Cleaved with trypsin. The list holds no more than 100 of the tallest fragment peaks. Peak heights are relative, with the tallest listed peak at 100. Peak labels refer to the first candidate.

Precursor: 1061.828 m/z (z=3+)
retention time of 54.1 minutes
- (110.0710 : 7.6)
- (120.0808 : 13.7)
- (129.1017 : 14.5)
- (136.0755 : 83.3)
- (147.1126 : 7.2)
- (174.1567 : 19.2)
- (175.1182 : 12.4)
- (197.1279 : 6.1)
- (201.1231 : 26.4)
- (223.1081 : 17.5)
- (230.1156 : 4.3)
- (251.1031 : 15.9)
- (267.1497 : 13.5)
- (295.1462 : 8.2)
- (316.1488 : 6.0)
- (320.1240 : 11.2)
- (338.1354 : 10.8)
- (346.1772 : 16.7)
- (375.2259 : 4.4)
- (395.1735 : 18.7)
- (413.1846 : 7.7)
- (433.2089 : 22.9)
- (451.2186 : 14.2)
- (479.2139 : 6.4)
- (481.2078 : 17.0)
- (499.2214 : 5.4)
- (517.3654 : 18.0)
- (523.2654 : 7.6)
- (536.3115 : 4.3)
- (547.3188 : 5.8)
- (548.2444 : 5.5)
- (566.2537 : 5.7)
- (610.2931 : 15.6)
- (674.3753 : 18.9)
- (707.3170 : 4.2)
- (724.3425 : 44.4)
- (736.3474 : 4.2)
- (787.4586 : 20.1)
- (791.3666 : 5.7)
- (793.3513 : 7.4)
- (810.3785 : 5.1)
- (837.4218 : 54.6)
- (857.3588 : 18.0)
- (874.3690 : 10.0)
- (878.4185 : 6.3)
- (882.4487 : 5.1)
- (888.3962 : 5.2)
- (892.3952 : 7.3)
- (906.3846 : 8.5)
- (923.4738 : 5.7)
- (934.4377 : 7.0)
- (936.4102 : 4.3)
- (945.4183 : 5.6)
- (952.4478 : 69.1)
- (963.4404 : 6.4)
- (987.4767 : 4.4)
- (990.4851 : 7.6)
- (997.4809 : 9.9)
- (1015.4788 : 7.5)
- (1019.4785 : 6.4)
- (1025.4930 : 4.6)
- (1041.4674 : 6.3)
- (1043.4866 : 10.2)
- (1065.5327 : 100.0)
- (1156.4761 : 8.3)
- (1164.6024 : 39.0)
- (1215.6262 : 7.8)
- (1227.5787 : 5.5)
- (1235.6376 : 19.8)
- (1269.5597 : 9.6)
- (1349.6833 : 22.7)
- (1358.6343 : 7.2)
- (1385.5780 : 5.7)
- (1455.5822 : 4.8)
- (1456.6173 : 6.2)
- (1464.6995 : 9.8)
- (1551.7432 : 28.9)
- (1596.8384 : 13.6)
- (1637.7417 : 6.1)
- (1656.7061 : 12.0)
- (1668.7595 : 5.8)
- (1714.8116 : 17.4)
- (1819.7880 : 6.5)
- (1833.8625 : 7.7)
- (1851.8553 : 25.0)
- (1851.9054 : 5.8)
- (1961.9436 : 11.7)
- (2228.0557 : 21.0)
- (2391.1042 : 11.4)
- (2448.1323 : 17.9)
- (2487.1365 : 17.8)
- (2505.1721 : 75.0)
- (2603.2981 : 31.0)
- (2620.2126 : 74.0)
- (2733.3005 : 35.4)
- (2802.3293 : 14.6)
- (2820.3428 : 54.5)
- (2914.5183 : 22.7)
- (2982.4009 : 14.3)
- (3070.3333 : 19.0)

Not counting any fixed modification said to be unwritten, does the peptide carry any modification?
Modifications to report: none.

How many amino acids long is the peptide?
Length: 28 residues.

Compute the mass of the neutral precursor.
Result 3182.462 Da; calc: (m/z − 1.00728) × 3.

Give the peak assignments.
110.07 is imm(H) | 120.08 is imm(F) | 136.08 is imm(Y) | 175.12 is y1 | 201.12 is b2 | 223.11 is int(SY-CO) | 251.10 is int(SY) | 316.15 is int(SLD) | 320.12 is int(SYS-H2O) | 338.14 is int(SYS) | 346.18 is b3-H2O | 433.21 is b4-H2O | 451.22 is b4 | 479.21 is int(YSLD) | 523.27 is y4 | 610.29 is y5 | 707.32 is y6-NH3 | 724.34 is y6 | 736.35 is b7 | 837.42 is y7 | 934.44 is y8-H2O | 952.45 is y8 | 1065.53 is y9 | 1164.60 is y10 | 1235.64 is y11 | 1349.68 is y12 | 1358.63 is y24-NH3^2 | 1464.70 is y13 | 1551.74 is y14 | 1714.81 is y15 | 1833.86 is y16-H2O | 1851.86 is y16 | 1961.94 is y17-H2O | 2228.06 is y19 | 2391.10 is y20 | 2448.13 is y21 | 2487.14 is y22-H2O | 2505.17 is y22 | 2620.21 is y23 | 2733.30 is y24 | 2802.33 is y25-H2O | 3070.33 is y27

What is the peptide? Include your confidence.
ISYSLDGGYTFQHYSDNAVLDINSSNFR [0.99]

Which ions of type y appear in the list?
y1, y4, y5, y6, y7, y8, y9, y10, y11, y12, y13, y14, y15, y16, y19, y20, y21, y22, y23, y24 and y27.